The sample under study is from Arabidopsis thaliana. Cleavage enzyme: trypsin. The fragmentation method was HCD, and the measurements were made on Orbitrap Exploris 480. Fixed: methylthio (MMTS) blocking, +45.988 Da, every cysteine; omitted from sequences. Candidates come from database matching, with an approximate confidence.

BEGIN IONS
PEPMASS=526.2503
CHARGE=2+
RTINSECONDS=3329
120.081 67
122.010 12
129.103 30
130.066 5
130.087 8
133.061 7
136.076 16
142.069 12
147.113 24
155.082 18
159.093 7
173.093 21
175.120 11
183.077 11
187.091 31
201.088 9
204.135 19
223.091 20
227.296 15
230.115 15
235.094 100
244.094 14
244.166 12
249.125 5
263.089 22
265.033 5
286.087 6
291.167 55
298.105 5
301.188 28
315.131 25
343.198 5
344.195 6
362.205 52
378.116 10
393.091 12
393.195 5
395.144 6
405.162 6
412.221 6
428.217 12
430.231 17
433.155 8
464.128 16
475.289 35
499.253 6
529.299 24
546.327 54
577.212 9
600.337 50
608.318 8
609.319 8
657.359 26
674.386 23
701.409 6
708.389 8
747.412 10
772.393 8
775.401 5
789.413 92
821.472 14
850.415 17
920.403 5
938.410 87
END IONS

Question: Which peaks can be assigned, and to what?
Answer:
| m/z | ion |
|---|---|
| 147.113 | y1 +K |
| 204.135 | y2 +G |
| 291.167 | y3 +S |
| 362.205 | y4 +A |
| 475.289 | y5 +L |
| 546.327 | y6 +A |
| 674.386 | y7 +Q |
| 789.413 | y8 +D |
| 938.410 | y9 +C |
| 263.089 | b2 +LC |
| 378.116 | b3 +D |
| 577.212 | b5 +QA |
| 129.103 | y1-H2O |
| 130.087 | y1-NH3 |
| 344.195 | y4-H2O |
| 529.299 | y6-NH3 |
| 657.359 | y7-NH3 |
| 772.393 | y8-NH3 |
| 920.403 | y9-H2O |
| 235.094 | a2 |
| 244.094 | int DQ |
| 265.033 | int CD |
| 315.131 | int DQA |
| 343.198 | int ALAS |
| 393.091 | int CDQ |
| 428.217 | int DQAL |
| 464.128 | int CDQA |

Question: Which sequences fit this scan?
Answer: LCDQALASGK (near certain)

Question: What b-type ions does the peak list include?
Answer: b2, b3 and b5.

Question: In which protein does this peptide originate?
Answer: 2,3-bisphosphoglycerate-independent phosphoglycerate mutase 1 (PGM1, O04499), residues 99 to 108.

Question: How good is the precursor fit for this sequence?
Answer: The theoretical m/z is 526.2492, which gives an error of +2.1 ppm.

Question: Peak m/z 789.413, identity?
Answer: That peak, m/z 789.413, is y8: the last 8 residues (DQALASGK), charge 1+.